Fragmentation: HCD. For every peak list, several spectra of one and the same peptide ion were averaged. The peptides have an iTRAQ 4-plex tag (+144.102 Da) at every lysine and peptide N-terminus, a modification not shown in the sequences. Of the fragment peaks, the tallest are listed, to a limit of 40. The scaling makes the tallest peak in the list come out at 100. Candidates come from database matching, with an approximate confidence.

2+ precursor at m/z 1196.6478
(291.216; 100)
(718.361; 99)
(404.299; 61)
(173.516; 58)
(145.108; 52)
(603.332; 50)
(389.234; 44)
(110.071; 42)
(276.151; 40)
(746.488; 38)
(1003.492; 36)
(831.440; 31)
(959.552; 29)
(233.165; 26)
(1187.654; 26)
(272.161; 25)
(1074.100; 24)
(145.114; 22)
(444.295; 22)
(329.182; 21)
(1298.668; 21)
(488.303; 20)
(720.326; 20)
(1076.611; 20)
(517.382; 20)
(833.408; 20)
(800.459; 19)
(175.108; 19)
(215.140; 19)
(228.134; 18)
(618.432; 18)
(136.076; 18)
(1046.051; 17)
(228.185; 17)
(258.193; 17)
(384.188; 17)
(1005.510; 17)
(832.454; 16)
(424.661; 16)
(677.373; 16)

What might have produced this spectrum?
MLVDDIGDVTITNDGATILK
Est. probability: 0.99

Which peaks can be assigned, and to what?
cleaved tag	145.108
int. TI	215.140
b1	276.151
y1	291.216
int. ITN	329.182
b2	389.234
y2	404.299
b3	488.303
y3	517.382
b4	603.332
y4	618.432
b5	718.361
y6	746.488
b6	831.440
b6 iso1	832.454
b8	1003.492
y9	1076.611
precursor-H2O 2+	1187.654
b11-H2O	1298.668

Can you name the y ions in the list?
y1, y2, y3, y4, y6 and y9.